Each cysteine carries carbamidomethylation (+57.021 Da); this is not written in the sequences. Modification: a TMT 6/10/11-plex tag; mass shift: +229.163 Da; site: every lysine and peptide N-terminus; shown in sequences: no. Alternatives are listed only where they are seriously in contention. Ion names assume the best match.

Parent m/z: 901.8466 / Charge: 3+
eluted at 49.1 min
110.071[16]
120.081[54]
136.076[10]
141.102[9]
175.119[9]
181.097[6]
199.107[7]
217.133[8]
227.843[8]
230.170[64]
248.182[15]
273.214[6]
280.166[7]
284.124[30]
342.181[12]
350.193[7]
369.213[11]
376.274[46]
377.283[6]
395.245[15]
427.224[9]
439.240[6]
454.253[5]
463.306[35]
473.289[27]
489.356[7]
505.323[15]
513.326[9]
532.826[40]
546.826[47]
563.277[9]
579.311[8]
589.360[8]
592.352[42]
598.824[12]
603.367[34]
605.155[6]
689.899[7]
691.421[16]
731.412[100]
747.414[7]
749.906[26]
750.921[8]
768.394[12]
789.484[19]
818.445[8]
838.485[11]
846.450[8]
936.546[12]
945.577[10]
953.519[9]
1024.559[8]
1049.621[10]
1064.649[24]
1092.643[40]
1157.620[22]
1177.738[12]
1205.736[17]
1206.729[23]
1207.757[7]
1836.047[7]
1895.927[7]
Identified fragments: immonium F (120.08), internal-PT-H2O (181.10), internal-PT (199.11), cleaved tag (230.17), internal-PPF (342.18), y1 (376.27), b3(2+) (395.25), b5(2+) (473.29), y2 (505.32), b6(2+) (546.83), y8(2+) (579.31), b7(2+) (603.37), b9-H2O(2+) (691.42), y4 (731.41), y11(2+) (749.91), b3 (789.48), y5 (846.45), b5 (945.58), a6 (1064.65), b6 (1092.64), y8 (1157.62), a7 (1177.74), b7 (1205.74)
Proposed peptides:
- KSDVGFLPPFPTLDPEEK [99%]
Theoretical neutral mass: 2702.5140 Da
Precursor mass error: +1.5 ppm
Bonds covered: 9 of 17
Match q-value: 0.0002

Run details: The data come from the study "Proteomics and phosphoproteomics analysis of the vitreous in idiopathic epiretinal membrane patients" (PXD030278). The sample comes from Homo sapiens. Sample details: material: vitreous humor. Proteolytic enzyme: trypsin. MS/MS on Orbitrap Exploris 480, fragmentation by HCD.